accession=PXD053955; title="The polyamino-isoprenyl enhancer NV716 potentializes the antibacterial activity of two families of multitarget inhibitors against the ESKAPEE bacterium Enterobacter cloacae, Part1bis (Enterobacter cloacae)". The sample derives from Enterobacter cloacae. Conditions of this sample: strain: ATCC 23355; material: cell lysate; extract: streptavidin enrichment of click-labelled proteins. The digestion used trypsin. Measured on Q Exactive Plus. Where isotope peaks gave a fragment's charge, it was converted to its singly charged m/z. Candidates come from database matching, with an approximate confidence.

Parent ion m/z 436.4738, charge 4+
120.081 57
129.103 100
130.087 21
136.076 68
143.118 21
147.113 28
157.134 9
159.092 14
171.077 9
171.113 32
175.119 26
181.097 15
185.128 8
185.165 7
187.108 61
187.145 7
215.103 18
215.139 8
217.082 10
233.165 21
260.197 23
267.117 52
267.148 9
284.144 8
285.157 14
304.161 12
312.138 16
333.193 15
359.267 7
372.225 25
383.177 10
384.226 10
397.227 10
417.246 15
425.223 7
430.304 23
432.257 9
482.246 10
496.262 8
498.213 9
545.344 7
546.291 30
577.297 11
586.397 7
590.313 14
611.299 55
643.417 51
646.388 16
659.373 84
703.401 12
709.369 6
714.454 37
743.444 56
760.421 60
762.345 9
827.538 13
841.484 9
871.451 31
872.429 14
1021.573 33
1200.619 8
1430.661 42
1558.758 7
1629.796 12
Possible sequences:
  LAKDDAEKYQTFWK [99%]
Modifications: none; Formula: C81H119N19O24; Precursor mass error: -0.8 ppm; Explained intensity: 30%; Cleavages seen: 7 of 13
Annotation:
120.081 → imm. F
129.103 → y1-H2O
130.087 → y1-NH3
136.076 → imm. Y
147.113 → y1
157.134 → a2
159.092 → imm. W
185.128 → b2
333.193 → y2
709.369 → y5
871.451 → b8
872.429 → y6
1430.661 → y11
1558.758 → y12
1629.796 → y13